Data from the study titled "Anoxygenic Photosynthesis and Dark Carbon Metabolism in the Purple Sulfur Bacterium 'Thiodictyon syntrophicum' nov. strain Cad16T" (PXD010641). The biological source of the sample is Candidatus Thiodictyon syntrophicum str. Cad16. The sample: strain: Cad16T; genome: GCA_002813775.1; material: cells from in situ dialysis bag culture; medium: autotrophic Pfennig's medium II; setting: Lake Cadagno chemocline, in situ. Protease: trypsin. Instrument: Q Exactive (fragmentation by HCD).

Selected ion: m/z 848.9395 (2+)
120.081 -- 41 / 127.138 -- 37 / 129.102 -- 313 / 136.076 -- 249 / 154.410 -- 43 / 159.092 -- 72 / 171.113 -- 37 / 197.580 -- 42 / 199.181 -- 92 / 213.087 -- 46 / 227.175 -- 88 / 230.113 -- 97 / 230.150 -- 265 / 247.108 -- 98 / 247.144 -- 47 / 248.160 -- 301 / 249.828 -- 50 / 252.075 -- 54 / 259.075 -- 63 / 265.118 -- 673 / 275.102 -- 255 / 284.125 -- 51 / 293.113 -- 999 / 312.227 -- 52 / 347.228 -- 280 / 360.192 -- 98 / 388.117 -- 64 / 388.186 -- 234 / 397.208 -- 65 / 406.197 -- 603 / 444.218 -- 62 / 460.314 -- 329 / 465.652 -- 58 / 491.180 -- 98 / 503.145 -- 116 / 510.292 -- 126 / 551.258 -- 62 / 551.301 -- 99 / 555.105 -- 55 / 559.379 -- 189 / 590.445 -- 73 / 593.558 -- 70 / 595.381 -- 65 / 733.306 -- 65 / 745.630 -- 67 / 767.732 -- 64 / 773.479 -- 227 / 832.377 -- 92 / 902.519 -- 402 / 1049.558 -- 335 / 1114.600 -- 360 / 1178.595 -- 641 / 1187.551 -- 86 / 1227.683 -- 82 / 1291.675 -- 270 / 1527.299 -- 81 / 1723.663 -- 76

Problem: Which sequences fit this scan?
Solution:
* EYLIEM[Oxidation]EDVVIVTK - 0.99

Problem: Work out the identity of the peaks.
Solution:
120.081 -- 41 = ? / 127.138 -- 37 = ? / 129.102 -- 313 = y1-H2O / 136.076 -- 249 = Imm-Y / 154.410 -- 43 = ? / 159.092 -- 72 = ? / 171.113 -- 37 = ? / 197.580 -- 42 = ? / 199.181 -- 92 = internal LI-CO / 213.087 -- 46 = ? / 227.175 -- 88 = internal LI / 230.113 -- 97 = ? / 230.150 -- 265 = y2-H2O / 247.108 -- 98 = ? / 247.144 -- 47 = ? / 248.160 -- 301 = y2 / 249.828 -- 50 = ? / 252.075 -- 54 = ? / 259.075 -- 63 = ? / 265.118 -- 673 = a2 / 275.102 -- 255 = b2-H2O / 284.125 -- 51 = ? / 293.113 -- 999 = b2 / 312.227 -- 52 = internal VVI / 347.228 -- 280 = y3 / 360.192 -- 98 = ? / 388.117 -- 64 = ? / 388.186 -- 234 = b3-H2O / 397.208 -- 65 = ? / 406.197 -- 603 = b3 / 444.218 -- 62 = ? / 460.314 -- 329 = y4 / 465.652 -- 58 = ? / 491.180 -- 98 = internal M[Oxidation]EDV / 503.145 -- 116 = ? / 510.292 -- 126 = ? / 551.258 -- 62 = ? / 551.301 -- 99 = ? / 555.105 -- 55 = ? / 559.379 -- 189 = y5 / 590.445 -- 73 = ? / 593.558 -- 70 = ? / 595.381 -- 65 = ? / 733.306 -- 65 = ? / 745.630 -- 67 = ? / 767.732 -- 64 = ? / 773.479 -- 227 = y7 / 832.377 -- 92 = ? / 902.519 -- 402 = y8 / 1049.558 -- 335 = y9 / 1114.600 -- 360 = y10-CH4SO / 1178.595 -- 641 = y10 / 1187.551 -- 86 = ? / 1227.683 -- 82 = y11-CH4SO / 1291.675 -- 270 = y11 / 1527.299 -- 81 = ? / 1723.663 -- 76 = ?

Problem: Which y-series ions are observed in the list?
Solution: y2, y3, y4, y5, y7, y8, y9, y10 and y11.

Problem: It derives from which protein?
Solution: DUF1269 domain-containing protein (THSYN_08145, A0A2K8U5S1), residues 28 to 41.

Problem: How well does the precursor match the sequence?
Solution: Calculated m/z 848.9393 implies an error of +0.2 ppm.

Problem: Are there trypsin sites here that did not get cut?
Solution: None.